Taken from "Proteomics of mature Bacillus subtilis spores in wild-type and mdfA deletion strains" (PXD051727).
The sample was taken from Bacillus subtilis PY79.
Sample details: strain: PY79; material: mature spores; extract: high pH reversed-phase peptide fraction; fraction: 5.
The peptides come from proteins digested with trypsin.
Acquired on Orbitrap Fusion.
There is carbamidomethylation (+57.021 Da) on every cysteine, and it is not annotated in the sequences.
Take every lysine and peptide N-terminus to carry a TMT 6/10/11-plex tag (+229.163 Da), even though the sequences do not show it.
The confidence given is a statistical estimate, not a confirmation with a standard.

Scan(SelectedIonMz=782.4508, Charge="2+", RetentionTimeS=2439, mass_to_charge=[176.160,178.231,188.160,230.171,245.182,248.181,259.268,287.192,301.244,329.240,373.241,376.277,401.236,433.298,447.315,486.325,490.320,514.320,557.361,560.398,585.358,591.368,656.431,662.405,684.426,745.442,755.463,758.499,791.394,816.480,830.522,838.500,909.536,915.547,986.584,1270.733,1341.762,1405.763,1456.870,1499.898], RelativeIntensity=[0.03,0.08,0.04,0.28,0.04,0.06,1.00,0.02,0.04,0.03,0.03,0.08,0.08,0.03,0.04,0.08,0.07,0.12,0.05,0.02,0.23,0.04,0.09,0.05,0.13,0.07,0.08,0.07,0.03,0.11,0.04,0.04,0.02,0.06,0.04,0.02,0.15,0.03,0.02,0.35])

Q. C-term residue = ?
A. K = lysine.

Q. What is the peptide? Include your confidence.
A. GNLAVAM[Oxidation]ATGGK
Assignment confidence: 99%

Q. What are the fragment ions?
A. 230.171 (intact tag), 287.192 (b1+), 373.241 (a2+), 376.277 (y1+), 401.236 (b2+), 433.298 (y2+), 486.325 (a3+), 490.320 (y3+), 514.320 (b3+), 557.361 (a4+), 585.358 (b4+), 591.368 (y4+), 656.431 (a5+), 662.405 (y5+), 684.426 (b5+), 745.442 (y6-CH4SO+), 755.463 (b6+), 816.480 (y7-CH4SO+), 838.500 (b7-CH4SO+), 909.536 (b8-CH4SO+), 915.547 (y8-CH4SO+), 986.584 (y9-CH4SO+)

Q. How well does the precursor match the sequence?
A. The error is +0.9 ppm relative to the theoretical m/z of 782.4501.

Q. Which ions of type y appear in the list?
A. y1, y2, y3, y4 and y5.